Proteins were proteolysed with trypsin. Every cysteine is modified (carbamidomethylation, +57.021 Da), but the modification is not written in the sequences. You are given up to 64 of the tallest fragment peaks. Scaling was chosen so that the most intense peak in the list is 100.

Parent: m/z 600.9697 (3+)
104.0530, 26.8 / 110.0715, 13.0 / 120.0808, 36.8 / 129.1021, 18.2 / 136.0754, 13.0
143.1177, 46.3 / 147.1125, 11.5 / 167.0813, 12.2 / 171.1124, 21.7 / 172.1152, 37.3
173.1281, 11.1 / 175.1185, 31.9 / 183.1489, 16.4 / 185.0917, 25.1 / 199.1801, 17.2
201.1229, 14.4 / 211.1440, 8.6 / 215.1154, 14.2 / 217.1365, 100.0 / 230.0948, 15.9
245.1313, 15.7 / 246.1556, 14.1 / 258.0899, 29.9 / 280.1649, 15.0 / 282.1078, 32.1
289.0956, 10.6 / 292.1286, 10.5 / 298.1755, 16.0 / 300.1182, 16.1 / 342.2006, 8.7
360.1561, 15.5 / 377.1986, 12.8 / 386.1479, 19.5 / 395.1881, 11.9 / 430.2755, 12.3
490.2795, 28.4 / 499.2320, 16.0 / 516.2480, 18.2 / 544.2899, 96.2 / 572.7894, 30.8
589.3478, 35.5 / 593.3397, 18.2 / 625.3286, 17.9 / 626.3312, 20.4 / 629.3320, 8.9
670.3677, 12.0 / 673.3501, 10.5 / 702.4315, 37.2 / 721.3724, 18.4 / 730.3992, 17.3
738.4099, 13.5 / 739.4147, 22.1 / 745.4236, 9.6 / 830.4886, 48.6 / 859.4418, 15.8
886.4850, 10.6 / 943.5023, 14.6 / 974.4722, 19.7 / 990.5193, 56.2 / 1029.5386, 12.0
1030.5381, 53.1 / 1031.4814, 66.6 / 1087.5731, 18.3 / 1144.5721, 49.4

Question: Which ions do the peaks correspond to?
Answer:
y1 175.1185
y2 246.1556
y4 430.2755
y5 593.3397
y6 730.3992
y7 859.4418
y8 974.4722
y9 1031.4814
y9^2 516.2480
y10 1144.5721
y10^2 572.7894
y11^2 629.3320
y13^2 721.3724
b2 245.1313
b3 360.1561
a2 217.1365
internal-PSI-H2O 280.1649
internal-DPS-H2O 282.1078
internal-PSI 298.1755
internal-DPS 300.1182
immonium M 104.0530
immonium H 110.0715
immonium Y 136.0754

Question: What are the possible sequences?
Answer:
  MLDPSIIGDEHYAIAR - 0.99
Likely co-fragmented peptide: IPCQLVLMAR, 2+, precursor 600.83. Ions: b2 211.1440, y3 377.1986, y4 490.2795, b4 499.2320, y5 589.3478, y6 702.4315, y7 830.4886, y8 990.5193, y9 1087.5731